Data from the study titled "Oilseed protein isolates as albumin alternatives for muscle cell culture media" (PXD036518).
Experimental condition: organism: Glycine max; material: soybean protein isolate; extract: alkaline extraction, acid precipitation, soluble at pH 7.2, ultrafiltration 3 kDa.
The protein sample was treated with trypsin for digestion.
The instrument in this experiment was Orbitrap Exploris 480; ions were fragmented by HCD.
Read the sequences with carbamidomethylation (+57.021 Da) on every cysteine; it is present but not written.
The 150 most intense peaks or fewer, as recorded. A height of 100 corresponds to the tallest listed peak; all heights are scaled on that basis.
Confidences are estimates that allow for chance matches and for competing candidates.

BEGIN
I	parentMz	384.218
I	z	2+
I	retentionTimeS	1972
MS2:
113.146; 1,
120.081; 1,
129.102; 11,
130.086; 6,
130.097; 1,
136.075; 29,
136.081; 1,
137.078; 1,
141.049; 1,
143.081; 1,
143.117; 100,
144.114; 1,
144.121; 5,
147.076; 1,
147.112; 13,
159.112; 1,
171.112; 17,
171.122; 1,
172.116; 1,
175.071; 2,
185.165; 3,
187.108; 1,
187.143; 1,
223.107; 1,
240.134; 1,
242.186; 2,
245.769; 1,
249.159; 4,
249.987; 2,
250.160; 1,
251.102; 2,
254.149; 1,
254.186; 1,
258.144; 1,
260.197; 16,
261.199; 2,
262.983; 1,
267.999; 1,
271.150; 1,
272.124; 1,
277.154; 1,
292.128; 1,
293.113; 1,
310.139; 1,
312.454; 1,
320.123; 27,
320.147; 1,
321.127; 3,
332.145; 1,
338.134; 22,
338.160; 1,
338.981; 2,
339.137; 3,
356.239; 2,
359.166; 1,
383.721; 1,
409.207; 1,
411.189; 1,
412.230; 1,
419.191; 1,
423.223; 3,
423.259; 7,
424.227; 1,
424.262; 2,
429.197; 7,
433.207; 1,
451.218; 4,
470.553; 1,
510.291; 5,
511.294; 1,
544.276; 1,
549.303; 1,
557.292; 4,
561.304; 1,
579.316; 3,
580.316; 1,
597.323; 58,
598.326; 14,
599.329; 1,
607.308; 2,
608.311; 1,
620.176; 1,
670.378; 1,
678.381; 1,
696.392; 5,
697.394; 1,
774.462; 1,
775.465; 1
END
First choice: AVSSYIK (prob. 0.99)
Modifications: none | Formula: C35H58N8O11 | Theoretical neutral mass: 766.4225 Da | Explained intensity: 87% | Cleavages seen: 6 of 6 | Cleavage: one end was not made by the enzyme | Order not shown by the fragments: none
Fragment ions: 129.102 -> y1-H2O, 130.086 -> y1-NH3, 136.075 -> imm(Y), 137.078 -> imm(Y) M+1, 143.117 -> a2, 144.121 -> a2 M+1, 147.076 -> int(SS-CO), 147.112 -> y1, 159.112 -> int(VS-CO), 171.112 -> b2, 172.116 -> b2 M+1, 175.071 -> int(SS), 187.108 -> int(VS), 223.107 -> int(SY-CO), 240.134 -> b3-H2O, 242.186 -> y2-H2O, 249.159 -> int(YI-CO), 250.160 -> int(YI-CO) M+1, 251.102 -> int(SY), 258.144 -> b3, 260.197 -> y2, 261.199 -> y2 M+1, 277.154 -> int(YI), 320.123 -> int(SSY-H2O), 321.127 -> int(SSY-H2O) M+1, 338.134 -> int(SSY), 339.137 -> int(SSY) M+1, 423.259 -> y3, 424.262 -> y3 M+1, 451.218 -> int(SSYI), 510.291 -> y4, 511.294 -> y4 M+1, 579.316 -> y5-H2O, 580.316 -> y5-H2O M+1, 597.323 -> y5, 598.326 -> y5 M+1, 599.329 -> y5 M+2, 678.381 -> y6-H2O, 696.392 -> y6, 697.394 -> y6 M+1